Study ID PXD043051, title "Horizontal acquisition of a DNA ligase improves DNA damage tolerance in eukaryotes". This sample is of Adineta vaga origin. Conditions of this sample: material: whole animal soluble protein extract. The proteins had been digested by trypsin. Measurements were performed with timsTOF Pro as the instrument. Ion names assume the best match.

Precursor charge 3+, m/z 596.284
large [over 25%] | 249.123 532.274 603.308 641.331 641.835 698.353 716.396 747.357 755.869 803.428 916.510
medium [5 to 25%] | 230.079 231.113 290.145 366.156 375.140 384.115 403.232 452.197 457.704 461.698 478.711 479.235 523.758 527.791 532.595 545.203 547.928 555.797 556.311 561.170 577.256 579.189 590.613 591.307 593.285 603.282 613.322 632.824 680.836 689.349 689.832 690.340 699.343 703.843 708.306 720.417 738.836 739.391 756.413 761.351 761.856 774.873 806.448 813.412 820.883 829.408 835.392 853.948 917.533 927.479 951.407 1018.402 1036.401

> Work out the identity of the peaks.
y2 290.145 | y3 403.232 | y4 532.274 | y5 603.308 | y6 716.396 | y7 803.428 | y8 916.510 | y10^2+ 555.797 | y12^2+ 641.331 | y13^2+ 698.353 | y14^2+ 755.869 | y15^2+ 829.408 | y12-NH3^2+ 632.824 | y13-H2O^2+ 689.349 | y14-NH3^2+ 747.357 | y15-NH3^2+ 820.883 | b5-H2O 545.203 | a2 249.123 | p-NH3^3+ 590.613 | internal DN 230.079 | internal GNGH 366.156 | y12^2+ M+1 641.835

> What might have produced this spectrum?
EFDNGNGHLSLAEIDR
Est. probability: 99%
Alternative assignments: none found

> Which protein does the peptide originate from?
EF-hand domain-containing protein (XAT740_LOCUS24217, A0A814X5Q8, Adineta ricciae), residues 16 to 31; number of other genes with the same peptide: 2.

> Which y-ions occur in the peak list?
y2, y3, y4, y5, y6, y7, y8, y10, y12, y13, y14 and y15.

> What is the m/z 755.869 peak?
m/z: 755.869 | Ion: y14^2+ | Description: the last 14 residues (DNGNGHLSLAEIDR), charge 2+